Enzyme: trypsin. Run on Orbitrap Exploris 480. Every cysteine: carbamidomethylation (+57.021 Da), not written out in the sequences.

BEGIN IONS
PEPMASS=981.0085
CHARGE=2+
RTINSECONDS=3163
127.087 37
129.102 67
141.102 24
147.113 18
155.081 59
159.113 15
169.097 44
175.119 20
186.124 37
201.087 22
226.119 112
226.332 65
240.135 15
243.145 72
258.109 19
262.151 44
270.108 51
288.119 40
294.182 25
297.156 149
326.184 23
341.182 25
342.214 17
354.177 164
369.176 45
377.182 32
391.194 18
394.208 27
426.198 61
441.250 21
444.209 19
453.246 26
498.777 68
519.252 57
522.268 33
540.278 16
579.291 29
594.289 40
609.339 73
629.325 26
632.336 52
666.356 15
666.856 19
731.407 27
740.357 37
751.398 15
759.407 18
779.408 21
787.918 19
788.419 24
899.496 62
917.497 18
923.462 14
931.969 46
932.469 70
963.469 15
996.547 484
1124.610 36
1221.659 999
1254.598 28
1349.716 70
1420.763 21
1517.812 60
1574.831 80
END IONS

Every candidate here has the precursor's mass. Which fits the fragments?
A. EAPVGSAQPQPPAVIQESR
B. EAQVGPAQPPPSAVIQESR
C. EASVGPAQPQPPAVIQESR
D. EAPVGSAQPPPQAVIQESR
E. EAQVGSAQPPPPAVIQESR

C: EASVGPAQPQPPAVIQESR.

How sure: firm
What each peak is: internal GP-CO 127.087; internal PA-CO 141.102; internal GP 155.081; internal PA 169.097; y1 175.119; b2 201.087; internal QP 226.119; internal QE 258.109; y2 262.151; b3-H2O 270.108; b3 288.119; internal PAQ 297.156; internal SVGP 341.182; internal QPQ 354.177; b4-H2O 369.176; y3 391.194; internal PAQP 394.208; b5-H2O 426.198; b5 444.209; y9++ 498.777; y4 519.252; internal PAQPQ 522.268; b7-H2O 594.289; y5 632.336; y12-H2O++ 666.356; y12-H2O++ isotope 666.856; y6 731.407; b8 740.357; y14++ 759.407; y15-NH3++ 779.408; y15++ 787.918; y15++ isotope 788.419; y8 899.496; y9 996.547; y10 1124.610; y11 1221.659; y12 1349.716; y13 1420.763; y14 1517.812; y15 1574.831